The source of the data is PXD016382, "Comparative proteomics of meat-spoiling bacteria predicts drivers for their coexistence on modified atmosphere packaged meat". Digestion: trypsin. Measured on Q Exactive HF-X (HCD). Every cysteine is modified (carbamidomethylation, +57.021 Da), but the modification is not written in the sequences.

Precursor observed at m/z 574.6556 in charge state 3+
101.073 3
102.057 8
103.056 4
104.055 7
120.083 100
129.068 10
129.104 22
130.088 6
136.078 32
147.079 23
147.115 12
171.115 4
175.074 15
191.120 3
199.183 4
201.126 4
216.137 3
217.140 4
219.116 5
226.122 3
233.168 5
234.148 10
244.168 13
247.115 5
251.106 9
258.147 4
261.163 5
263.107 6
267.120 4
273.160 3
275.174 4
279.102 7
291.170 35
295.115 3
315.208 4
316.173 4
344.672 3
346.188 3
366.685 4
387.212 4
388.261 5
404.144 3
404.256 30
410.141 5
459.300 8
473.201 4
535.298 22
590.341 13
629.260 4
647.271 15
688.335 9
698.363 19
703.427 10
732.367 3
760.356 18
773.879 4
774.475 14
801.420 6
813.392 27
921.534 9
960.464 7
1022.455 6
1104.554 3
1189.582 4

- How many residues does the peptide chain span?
  A total of 15 residues.

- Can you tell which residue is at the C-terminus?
  It is lysine (K).

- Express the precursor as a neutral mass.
  From (m/z − 1.00728) × 3 we get 1720.945 Da.

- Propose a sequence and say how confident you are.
  STKNEQLFALMALQK
Confidence in the match: confident

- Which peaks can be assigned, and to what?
  101.073: immonium Q; 102.057: immonium E; 104.055: immonium M; 120.083: immonium F; 129.104: y1-H2O; 130.088: y1-NH3; 147.115: y1; 258.147: y2-NH3; 275.174: y2; 316.173: internal ALM; 344.672: b6++; 387.212: internal ALMA; 388.261: y3; 459.300: y4; 590.341: y5; 688.335: b6; 703.427: y6; 801.420: b7; 921.534: y8
Another precursor seems to contribute: SSNDKDLFDYMIGSK [z=3] - 175.074: b2; 234.148: y2; 291.170: y3; 404.144: b4; 404.256: y4; 535.298: y5; 647.271: b6; 698.363: y6; 760.356: b7; 813.392: y7; 960.464: y8; 1022.455: b9